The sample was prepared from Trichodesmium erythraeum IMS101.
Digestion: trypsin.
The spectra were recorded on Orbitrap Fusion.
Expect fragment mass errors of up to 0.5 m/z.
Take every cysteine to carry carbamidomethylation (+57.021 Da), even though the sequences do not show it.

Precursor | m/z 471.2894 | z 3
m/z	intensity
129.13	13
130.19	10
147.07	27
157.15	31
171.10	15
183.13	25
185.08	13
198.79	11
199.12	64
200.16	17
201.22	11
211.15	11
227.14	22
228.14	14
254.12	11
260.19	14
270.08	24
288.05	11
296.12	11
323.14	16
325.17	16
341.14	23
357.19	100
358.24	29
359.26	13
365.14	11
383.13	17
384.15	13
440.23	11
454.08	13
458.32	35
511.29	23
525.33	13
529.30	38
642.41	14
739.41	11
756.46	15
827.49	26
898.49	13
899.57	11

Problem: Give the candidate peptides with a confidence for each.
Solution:
1) LISSLAANLATPIK (99%)

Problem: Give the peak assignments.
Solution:
147.07 y1
199.12 a2
227.14 b2
260.19 y2
296.12 b3-H2O
357.19 y3
358.24 y3 M+1
383.13 b4-H2O
440.23 y4-H2O
458.32 y4
511.29 y5-H2O
529.30 y5
642.41 y6
739.41 y7-NH3
756.46 y7
827.49 y8
898.49 y9

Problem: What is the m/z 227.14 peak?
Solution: For m/z 227.14, the assignment is b2: the first 2 residues (LI), charge 1+.

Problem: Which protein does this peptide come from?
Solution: Phycobilisome linker polypeptide (Tery_0985, Q117F9), residues 185 to 198.

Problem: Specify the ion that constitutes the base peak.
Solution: Assignment for m/z 357.19: y3, i.e. the last 3 residues (PIK), charge 1+.